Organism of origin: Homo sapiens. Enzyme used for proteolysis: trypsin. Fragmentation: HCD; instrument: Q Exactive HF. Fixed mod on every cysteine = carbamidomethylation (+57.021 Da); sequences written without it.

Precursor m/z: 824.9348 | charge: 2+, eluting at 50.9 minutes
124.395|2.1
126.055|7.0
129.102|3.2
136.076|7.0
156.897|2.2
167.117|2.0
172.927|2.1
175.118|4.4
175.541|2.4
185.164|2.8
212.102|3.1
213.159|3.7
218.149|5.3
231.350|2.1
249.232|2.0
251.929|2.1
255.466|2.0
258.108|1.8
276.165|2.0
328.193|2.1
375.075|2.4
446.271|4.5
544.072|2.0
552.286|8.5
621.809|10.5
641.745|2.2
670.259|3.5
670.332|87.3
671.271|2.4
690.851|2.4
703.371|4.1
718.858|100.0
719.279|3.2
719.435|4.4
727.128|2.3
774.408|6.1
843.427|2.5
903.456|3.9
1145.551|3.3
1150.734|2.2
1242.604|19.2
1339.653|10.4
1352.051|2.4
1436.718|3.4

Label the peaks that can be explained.
y13^2 718.86
y12^2 670.33
y11 1242.60
y11^2 621.81
y12 1339.65
y7 774.41
y4 446.27
y1 175.12
y6 703.37
y8 903.46
b2 213.16
y13 1436.72
y10 1145.55
internal PN 212.10
a2 185.16
y2 276.17
internal QE 258.11

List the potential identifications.
LVPPPNQEAQEAVTR (99%)